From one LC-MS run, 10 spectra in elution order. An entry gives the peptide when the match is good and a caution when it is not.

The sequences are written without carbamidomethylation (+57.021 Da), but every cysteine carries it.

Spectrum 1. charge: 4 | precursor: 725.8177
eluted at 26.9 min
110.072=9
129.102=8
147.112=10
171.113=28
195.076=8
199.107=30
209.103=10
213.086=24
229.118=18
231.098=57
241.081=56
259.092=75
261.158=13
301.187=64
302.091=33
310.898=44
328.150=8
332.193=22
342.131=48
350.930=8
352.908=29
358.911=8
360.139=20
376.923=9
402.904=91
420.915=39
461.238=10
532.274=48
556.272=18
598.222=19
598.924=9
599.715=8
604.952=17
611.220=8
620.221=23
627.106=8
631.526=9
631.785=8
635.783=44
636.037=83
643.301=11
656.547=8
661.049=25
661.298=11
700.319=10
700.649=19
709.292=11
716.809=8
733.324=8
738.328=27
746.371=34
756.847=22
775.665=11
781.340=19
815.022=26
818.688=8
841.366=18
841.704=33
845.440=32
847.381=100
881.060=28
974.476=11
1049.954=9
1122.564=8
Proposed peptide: EETPTENGDDNGKTNGEHEVTTQDGPK isolated at M+1, 85%; EETPTEN[Deamidated]GDDNGKTNGEHEVTTQDGPK, 10%
Either deamidation, or the instrument picked a heavier isotope.
Elemental formula: C115H179N35O53 | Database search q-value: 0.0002
Explained peaks for the first candidate:
ion	m/z
imm(H)	110.072
y_1-H2O	129.102
y_1	147.112
int TP-CO	171.113
int TP	199.107
int EV	229.118
a_2	231.098
b_2-H2O	241.081
b_2	259.092
y_3	301.187
int ETP	328.150
b_3-H2O	342.131
b_3	360.139
y_10++	556.272
y_24++++	635.783
y_24++++ 13C	636.037
y_25++++	661.049
y_25++++ 13C	661.298
y_20+++	700.319
y_20+++ 13C	700.649
y_21+++	738.328
y_7	746.371
y_14++	756.847
y_22+++	781.340
y_23+++	815.022
y_8	845.440
y_24+++	847.381
y_25+++	881.060
y_9	974.476
y_20++	1049.954

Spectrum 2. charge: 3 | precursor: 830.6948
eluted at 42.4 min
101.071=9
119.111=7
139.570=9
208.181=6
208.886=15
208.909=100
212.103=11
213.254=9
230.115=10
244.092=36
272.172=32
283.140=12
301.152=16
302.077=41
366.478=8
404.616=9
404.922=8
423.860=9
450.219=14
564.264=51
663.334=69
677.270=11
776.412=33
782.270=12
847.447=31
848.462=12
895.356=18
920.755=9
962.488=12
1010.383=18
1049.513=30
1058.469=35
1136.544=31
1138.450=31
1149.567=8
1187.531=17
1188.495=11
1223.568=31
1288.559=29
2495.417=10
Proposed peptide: DEGDHNNLDQQSSSDAIVNSSEK isolated at M+1, 99%
Elemental formula: C97H153N31O46 | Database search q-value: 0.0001
Explained peaks:
ion	m/z
imm(Q)	101.071
int DQ	244.092
int VNS-H2O	283.140
int VNS	301.152
y_4	450.219
y_5	564.264
y_6	663.334
b_12++	677.270
y_7	776.412
b_7	782.270
y_8	847.447
b_8	895.356
y_9	962.488
b_9	1010.383
y_10	1049.513
y_11	1136.544
b_10	1138.450
y_22++	1187.531
y_12	1223.568

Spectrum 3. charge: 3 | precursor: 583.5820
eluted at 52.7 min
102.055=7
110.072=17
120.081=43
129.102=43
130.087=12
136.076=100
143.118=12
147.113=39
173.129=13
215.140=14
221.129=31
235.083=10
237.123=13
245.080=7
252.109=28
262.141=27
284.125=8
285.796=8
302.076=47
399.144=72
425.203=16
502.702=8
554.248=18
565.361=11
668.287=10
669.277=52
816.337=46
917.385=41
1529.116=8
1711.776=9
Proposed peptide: NHM[Oxidation]PATYTFDEYDK isolated at M+1, 99%
Elemental formula: C77H106N18O27S | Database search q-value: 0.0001
Explained peaks:
ion	m/z
imm(E)	102.055
imm(H)	110.072
imm(F)	120.081
y_1-H2O	129.102
y_1-NH3	130.087
imm(Y)	136.076
y_1	147.113
b_2-NH3	235.083
b_2	252.109
y_2	262.141
b_5++	284.125
b_3	399.144
y_3	425.203
y_4	554.248
b_6	668.287
y_5	669.277
y_6	816.337
y_7	917.385

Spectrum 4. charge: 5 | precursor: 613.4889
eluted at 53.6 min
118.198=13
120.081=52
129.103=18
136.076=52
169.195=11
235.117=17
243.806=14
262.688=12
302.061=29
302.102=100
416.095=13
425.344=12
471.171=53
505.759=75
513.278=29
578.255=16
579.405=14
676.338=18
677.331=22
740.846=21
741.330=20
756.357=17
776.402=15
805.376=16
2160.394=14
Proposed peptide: RVQEYEQGKTEFSPEEDPHVVGDCVK isolated at M+1, 90%
Elemental formula: C131H200N36O47S | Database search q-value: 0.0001
Explained peaks:
ion	m/z
b_2-NH3++	120.081
y_1-H2O	129.103
imm(Y)	136.076
int PEED	471.171
y_9++	505.759
b_4	513.278
y_5	578.255
b_5	676.338
y_6	677.331
y_13++	740.846
y_7	776.402
b_6	805.376

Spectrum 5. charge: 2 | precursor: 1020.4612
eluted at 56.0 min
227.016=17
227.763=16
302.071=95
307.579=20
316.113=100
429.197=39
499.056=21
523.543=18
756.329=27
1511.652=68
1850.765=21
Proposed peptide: DAELVPCHLSSENDAEPR isolated at M+1, 60%; none of these, 40%
Explained peaks:
ion	m/z
b_3	316.113
b_4	429.197
y_13++	756.329
y_13	1511.652

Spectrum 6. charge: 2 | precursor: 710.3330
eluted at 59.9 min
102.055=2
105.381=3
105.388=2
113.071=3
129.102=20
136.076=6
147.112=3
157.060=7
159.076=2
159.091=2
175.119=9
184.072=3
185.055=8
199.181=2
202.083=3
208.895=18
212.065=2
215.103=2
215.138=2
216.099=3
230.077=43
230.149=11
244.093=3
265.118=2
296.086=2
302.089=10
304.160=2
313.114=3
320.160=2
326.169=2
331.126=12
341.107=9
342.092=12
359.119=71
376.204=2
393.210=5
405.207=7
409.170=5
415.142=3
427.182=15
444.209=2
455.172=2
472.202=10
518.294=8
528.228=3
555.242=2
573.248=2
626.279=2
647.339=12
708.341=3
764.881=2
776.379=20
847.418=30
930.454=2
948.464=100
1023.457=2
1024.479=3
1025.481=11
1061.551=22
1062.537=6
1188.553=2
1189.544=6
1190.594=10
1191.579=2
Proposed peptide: NN[Deamidated]EITAEEITER, 55%; N[Deamidated]NEITAEEITER, 40%
These differ only in where the modification sits.
Explained peaks for the first candidate:
ion	m/z
imm(E)	102.055
y_1	175.119
a_2	202.083
b_2-H2O	212.065
int IT	215.138
b_2	230.077
y_2	304.160
a_3	331.126
b_3-H2O	341.107
b_3-NH3	342.092
b_3	359.119
y_3	405.207
a_4	444.209
b_4-NH3	455.172
b_4	472.202
y_4	518.294
b_5-H2O	555.242
b_5	573.248
b_6-H2O	626.279
y_5	647.339
y_6	776.379
y_7	847.418
y_8-H2O	930.454
y_8	948.464
y_9	1061.551
y_10	1190.594

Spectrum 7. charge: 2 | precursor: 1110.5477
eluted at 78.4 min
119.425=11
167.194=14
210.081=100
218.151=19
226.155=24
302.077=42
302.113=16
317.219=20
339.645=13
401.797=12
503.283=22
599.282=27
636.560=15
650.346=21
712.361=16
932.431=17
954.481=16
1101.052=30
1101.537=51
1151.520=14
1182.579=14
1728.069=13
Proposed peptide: KPNSGDIELLDQEEFGEVAK isolated at M+2, 99%
Elemental formula: C96H152N24O36 | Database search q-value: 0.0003
Explained peaks:
ion	m/z
y_2	218.151
b_2	226.155
y_3	317.219
y_5	503.283
b_6	599.282
y_6	650.346
b_7	712.361
b_9	954.481
parent-NH3++	1101.052
y_10	1151.520
b_11	1182.579

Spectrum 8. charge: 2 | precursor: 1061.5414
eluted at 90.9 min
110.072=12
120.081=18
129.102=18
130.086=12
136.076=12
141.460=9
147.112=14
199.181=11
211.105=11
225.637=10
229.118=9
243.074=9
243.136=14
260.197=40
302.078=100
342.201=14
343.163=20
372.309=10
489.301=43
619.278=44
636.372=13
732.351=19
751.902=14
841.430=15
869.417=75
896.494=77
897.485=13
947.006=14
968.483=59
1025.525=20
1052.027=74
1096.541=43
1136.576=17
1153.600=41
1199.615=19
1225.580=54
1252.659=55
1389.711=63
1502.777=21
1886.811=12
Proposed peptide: EVNFELHVQEPYFTQLK isolated at M+1, 99%
Elemental formula: C99H145N23O29 | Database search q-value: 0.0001
Explained peaks:
ion	m/z
imm(H)	110.072
imm(F)	120.081
y_1-H2O	129.102
y_1-NH3	130.086
imm(Y)	136.076
y_1	147.112
b_2-H2O	211.105
b_2	229.118
y_2	260.197
b_3	343.163
y_4	489.301
b_5	619.278
y_5	636.372
b_6	732.351
y_12++	751.902
b_7	869.417
y_7	896.494
b_8	968.483
y_8	1025.525
parent-H2O++	1052.027
b_9	1096.541
y_9-NH3	1136.576
y_9	1153.600
b_10	1225.580
y_10	1252.659
y_11	1389.711
y_12	1502.777

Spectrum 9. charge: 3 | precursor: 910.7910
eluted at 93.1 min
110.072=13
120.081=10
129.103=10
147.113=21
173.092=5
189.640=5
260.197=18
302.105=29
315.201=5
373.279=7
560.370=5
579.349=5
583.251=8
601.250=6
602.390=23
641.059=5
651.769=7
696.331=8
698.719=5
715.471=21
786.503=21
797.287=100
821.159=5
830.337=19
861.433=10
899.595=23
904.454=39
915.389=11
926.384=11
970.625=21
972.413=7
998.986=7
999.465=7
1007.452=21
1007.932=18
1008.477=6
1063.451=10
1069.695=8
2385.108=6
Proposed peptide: ATGDTHIDDHHTNEDVALAIGTALLK isolated at M+2, 99%
Elemental formula: C116H186N34O42 | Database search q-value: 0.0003
Explained peaks:
ion	m/z
imm(H)	110.072
y_1-H2O	129.103
y_1	147.113
b_2	173.092
y_2	260.197
y_3	373.279
b_6	583.251
y_6	602.390
b_7	696.331
y_7	715.471
y_8	786.503
b_15++	830.337
y_9	899.595
parent-NH3+++	904.454
b_17++	915.389
b_9	926.384
y_10	970.625
b_19++	1007.452
b_10	1063.451
y_11	1069.695

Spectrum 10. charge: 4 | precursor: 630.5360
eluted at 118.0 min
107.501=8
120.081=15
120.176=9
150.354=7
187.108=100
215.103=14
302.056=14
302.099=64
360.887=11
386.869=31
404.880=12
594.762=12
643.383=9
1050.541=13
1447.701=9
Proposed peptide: VSVSQKEWKCNTWEM[Oxidation]SN[Deamidated]GSSR isolated at M+2, 30%; none of these, 70%
Explained peaks:
ion	m/z
b_2	187.108
b_12	1447.701

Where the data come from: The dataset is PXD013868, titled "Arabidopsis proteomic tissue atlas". The origin of the sample is Arabidopsis thaliana. Atlas of the proteome and phosphoproteome of 30 tissues of Arabidopsis thaliana Col-0, with protein complex profiling by size-exclusion chromatography in leaf, flower and root, and a seed protein chase experiment with cycloheximide or MG132 over 8 to 24 h. Each sample was deeply fractionated offline, so runs are fractions of samples. Sample details: strain: Columbia-0; genotype: wild type. Cleavage enzyme: trypsin. The instrument in this experiment was Q Exactive HF; ions were fragmented by HCD.